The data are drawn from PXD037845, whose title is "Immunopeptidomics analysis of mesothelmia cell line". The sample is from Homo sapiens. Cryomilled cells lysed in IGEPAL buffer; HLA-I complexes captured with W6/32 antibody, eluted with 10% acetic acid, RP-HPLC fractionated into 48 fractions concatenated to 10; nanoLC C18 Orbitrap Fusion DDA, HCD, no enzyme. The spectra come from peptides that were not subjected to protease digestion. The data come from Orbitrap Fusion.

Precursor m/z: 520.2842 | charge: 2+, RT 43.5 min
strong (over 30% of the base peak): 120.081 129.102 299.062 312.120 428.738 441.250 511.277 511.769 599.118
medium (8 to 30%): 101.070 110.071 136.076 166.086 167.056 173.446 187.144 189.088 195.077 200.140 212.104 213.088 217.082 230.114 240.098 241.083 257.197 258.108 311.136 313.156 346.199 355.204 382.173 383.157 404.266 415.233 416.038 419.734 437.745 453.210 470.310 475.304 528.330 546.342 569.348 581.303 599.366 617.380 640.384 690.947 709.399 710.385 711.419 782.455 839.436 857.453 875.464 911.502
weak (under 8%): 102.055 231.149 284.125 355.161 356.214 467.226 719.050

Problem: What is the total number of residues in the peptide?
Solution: The peptide has 9 residues.

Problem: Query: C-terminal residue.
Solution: Phenylalanine [F].

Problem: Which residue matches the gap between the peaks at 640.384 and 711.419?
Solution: That is a gap of 71.035, so it matches alanine (A) (residue mass 71.037).

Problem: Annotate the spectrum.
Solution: a1 = 101.070, imm(E) = 102.055, imm(F) = 120.081, y1 = 166.086, internal AK = 200.140, a2 = 230.114, b2-H2O = 240.098, b2-NH3 = 241.083, internal KK = 257.197, b2 = 258.108, b3-H2O = 311.136, b3-NH3 = 312.120, y2 = 313.156, b7-H2O++ = 355.204, y6++ = 356.214, b4-H2O = 382.173, b4-NH3 = 383.157, internal KKF = 404.266, b8-H2O++ = 428.738, b8++ = 437.745, y3 = 441.250, b5-H2O = 453.210, internal AKKF = 475.304, precursor-H2O++ = 511.277, precursor-NH3++ = 511.769, y4 = 569.348, b6-H2O = 581.303, y5 = 640.384, b7-H2O = 709.399, b7-NH3 = 710.385, y6 = 711.419, y7 = 782.455, b8-NH3 = 857.453, y8 = 911.502

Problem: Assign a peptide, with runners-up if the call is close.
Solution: QEAAAKKFF (near certain)

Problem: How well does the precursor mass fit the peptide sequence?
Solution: With a calculated m/z of 520.2822, the error comes to +3.9 ppm.

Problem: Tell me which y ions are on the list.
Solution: y1, y2, y3, y4, y5, y6, y7 and y8.

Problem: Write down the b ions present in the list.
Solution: b2 and b8.